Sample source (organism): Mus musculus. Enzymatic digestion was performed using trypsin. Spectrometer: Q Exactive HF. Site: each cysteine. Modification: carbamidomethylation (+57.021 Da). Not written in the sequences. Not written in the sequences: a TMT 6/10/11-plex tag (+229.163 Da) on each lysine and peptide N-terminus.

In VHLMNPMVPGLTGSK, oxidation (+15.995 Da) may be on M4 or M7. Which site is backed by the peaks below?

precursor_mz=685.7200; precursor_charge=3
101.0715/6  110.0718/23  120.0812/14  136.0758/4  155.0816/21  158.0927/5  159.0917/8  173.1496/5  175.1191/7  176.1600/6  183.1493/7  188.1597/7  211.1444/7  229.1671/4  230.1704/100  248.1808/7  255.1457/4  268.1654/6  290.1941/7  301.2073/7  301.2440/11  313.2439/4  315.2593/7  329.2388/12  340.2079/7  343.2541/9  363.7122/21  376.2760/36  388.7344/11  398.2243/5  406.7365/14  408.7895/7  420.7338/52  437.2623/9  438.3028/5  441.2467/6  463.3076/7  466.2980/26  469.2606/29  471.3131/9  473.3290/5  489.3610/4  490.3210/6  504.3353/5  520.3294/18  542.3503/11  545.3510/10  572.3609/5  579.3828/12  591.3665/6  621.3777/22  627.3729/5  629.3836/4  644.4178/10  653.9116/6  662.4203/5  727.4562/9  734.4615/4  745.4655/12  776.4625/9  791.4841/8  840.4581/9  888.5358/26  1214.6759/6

With the modification at M4, the peptide reads VHLM[+15.9949]NPMVPGLTGSK. The assignment to M4 agrees with b4++ at 363.7122, b5++ at 420.7338 and b6++ at 469.2606, while the assignment to M7 does not.

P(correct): 0.90
Explained peaks: 110.07 imm(H); 155.08 internal-PG; 230.17 cleaved tag; 268.17 internal-PGL; 290.19 b3++; 301.24 a1; 329.24 b1; 363.71 b4++; 376.28 y1; 420.73 b5++; 438.30 a2; 463.31 y2; 466.30 b2; 469.26 b6++; 520.33 y3; 579.38 b3; 621.38 y4; 662.42 b4-CH4SO; 734.46 y5; 776.46 b5-CH4SO; 791.48 y6; 840.46 b5; 888.54 y7
Likely co-fragmented peptide: TTLVTIQSTGSFSQK [z=3] - 504.34 y2; 545.35 b3; 591.37 y3; 644.42 b4; 745.47 b5